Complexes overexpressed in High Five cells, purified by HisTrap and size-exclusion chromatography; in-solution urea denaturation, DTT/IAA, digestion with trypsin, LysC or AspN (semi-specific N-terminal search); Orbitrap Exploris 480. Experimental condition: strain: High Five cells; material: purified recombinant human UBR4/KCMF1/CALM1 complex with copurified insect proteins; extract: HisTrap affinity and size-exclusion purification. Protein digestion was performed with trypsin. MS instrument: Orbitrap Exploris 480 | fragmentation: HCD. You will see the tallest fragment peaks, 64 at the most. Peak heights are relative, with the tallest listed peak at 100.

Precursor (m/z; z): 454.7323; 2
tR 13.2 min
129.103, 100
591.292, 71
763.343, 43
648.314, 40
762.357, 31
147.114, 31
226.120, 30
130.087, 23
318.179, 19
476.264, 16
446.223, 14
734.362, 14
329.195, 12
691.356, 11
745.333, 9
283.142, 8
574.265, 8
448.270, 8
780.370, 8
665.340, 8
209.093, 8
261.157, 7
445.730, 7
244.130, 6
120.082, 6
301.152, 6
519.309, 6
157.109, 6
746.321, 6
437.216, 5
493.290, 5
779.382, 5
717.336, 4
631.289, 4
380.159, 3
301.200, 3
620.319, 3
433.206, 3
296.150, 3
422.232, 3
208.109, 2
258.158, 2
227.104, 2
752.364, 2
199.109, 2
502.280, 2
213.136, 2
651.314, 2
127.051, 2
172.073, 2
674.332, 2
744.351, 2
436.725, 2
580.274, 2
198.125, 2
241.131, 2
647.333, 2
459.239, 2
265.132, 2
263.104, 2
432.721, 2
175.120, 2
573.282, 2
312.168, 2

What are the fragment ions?
120.082 is imm(F), 129.103 is y1-18, 130.087 is y1-17, 147.114 is y1, 172.073 is internal-GN, 241.131 is b2-17, 244.130 is y2-17, 258.158 is b2, 261.157 is y2, 263.104 is internal-FD, 296.150 is b5^2+, 301.152 is y3-17, 301.200 is a3, 312.168 is b3-17, 318.179 is y3, 329.195 is b3, 433.206 is y4, 445.730 is parent-18^2+, 446.223 is parent-17^2+, 448.270 is a4, 459.239 is b4-17, 476.264 is b4, 573.282 is b5-18, 574.265 is b5-17, 580.274 is y5, 591.292 is b5, 620.319 is a6, 631.289 is b6-17, 648.314 is b6, 651.314 is y6, 734.362 is a7, 744.351 is b7-18, 745.333 is b7-17, 752.364 is y7, 762.357 is b7

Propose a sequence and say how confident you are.
1. RTAFDGNK | 0.99

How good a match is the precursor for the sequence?
The m/z should be 454.7329 in theory, so the error is -1.2 ppm.